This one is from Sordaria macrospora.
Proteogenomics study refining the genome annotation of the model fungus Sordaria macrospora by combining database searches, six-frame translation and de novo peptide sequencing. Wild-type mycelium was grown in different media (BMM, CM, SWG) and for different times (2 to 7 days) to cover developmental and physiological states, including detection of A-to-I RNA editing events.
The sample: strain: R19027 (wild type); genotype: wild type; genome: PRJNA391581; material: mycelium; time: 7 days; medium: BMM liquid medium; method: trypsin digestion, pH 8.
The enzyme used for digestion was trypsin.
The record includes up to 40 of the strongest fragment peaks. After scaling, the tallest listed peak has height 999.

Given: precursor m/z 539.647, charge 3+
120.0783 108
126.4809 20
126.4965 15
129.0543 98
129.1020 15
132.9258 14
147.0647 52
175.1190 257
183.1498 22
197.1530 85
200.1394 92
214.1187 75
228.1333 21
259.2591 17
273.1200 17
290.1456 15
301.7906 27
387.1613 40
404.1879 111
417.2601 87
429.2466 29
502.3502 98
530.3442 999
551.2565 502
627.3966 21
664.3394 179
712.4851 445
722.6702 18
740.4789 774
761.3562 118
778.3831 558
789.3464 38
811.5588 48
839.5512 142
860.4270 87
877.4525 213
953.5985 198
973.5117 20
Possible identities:
- RLFLPIVNLFNDR: 0.99
PTMs: none
Elemental formula: C76H121N21O18
Calculated mass: 1615.9198 Da
Intensity explained: 92%
Bonds covered: 10 of 12
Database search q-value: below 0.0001
Species: Sordaria macrospora
Interpreted peaks:
- 120.0783: imm F
- 175.1190: y1
- 200.1394: NL-CO internal
- 214.1187: VN internal
- 228.1333: NL internal
- 273.1200: y2-NH3
- 290.1456: y2
- 387.1613: y3-NH3
- 404.1879: y3
- 417.2601: b3
- 502.3502: a4
- 530.3442: b4
- 551.2565: y4
- 627.3966: b5
- 664.3394: y5
- 712.4851: a6
- 740.4789: b6
- 761.3562: y6-NH3
- 778.3831: y6
- 811.5588: a7
- 839.5512: b7
- 860.4270: y7-NH3
- 877.4525: y7
- 953.5985: b8
- 973.5117: y8-NH3